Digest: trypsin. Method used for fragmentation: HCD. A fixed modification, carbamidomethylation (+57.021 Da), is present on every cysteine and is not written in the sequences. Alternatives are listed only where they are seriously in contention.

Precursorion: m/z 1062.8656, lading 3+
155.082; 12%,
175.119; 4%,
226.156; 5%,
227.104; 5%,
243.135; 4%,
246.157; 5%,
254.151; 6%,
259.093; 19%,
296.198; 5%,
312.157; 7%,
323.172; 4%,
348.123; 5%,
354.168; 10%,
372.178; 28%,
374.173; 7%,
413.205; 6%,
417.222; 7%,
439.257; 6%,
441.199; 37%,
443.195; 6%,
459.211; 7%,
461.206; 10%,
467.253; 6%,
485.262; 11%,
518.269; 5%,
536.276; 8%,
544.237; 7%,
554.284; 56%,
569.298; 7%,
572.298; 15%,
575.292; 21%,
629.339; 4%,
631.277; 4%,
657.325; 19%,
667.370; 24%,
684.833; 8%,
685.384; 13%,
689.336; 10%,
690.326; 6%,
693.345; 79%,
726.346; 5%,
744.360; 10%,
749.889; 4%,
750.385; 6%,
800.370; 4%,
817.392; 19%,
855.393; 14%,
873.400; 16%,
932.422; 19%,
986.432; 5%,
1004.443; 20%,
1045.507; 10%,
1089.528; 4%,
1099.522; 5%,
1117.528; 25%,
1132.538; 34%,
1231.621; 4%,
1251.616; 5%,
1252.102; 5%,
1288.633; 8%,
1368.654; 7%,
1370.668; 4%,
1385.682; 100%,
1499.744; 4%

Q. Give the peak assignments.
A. 175.119 (y(1)); 246.157 (y(2)); 417.222 (y(4)); 518.269 (y(5)); 575.292 (y(6)); 689.336 (y(7)); 817.392 (y(8)); 932.422 (y(9)); 1045.507 (y(10)); 1132.538 (y(11)); 1288.633 (y(13)); 1385.682 (y(14)); 693.345 (y(14)++); 749.889 (y(15)++); 1251.616 (y(24)++); 259.093 (b(2)); 372.178 (b(3)); 485.262 (b(4)); 572.298 (b(5)); 685.384 (b(6)); 800.370 (y(8)-NH3); 1368.654 (y(14)-NH3); 684.833 (y(14)-NH3++); 354.168 (b(3)-H2O); 467.253 (b(4)-H2O); 554.284 (b(5)-H2O); 667.370 (b(6)-H2O); 155.082 (internal PG); 227.104 (internal PE); 243.135 (internal EL); 254.151 (internal PGV); 348.123 (internal SEM); 374.173 (internal PEF); 413.205 (internal PVSE); 461.206 (internal PEFS); 569.298 (internal PGVSLD); 657.325 (internal PEFSPV); 750.385 (y(15)++ M+1)

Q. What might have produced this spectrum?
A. EELISIPEFSPVSEMIPGVSLDQNGTGNAR
Match confidence: firm
Not ruled out: none close